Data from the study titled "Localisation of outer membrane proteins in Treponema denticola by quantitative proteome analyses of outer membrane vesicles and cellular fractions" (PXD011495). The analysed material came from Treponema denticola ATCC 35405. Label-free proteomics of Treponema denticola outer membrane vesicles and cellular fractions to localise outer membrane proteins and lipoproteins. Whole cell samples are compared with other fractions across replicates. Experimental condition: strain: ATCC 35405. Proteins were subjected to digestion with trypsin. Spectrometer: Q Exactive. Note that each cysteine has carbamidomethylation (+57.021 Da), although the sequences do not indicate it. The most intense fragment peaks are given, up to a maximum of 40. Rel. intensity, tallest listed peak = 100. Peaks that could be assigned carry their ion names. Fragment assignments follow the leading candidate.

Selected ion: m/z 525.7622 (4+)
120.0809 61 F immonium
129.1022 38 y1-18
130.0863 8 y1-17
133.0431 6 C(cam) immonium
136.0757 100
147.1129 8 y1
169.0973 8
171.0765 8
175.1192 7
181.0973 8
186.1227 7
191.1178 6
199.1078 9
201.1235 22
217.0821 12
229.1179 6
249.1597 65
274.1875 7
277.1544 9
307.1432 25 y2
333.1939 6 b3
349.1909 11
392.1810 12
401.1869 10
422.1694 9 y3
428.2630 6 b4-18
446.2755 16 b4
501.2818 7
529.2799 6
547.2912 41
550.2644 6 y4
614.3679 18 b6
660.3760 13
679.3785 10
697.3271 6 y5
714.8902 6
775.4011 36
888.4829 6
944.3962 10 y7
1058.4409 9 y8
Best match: FGKLPAVTDINSCFKDCK (high)
PTMs: only the fixed ones | Elemental formula: C92H146N24O28S2 | Calculated monoisotopic mass: 2099.0180 Da | Intensity explained: 35% | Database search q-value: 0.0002 | Protein match: Surface antigen, putative (TDE_2735, Q73J41) | Protein positions: 196-213 | Species: Treponema denticola | Neutral mass: 2099.020 Da | Order not shown by the fragments: F1-K3, P5-A6, V7-I10, S12-C13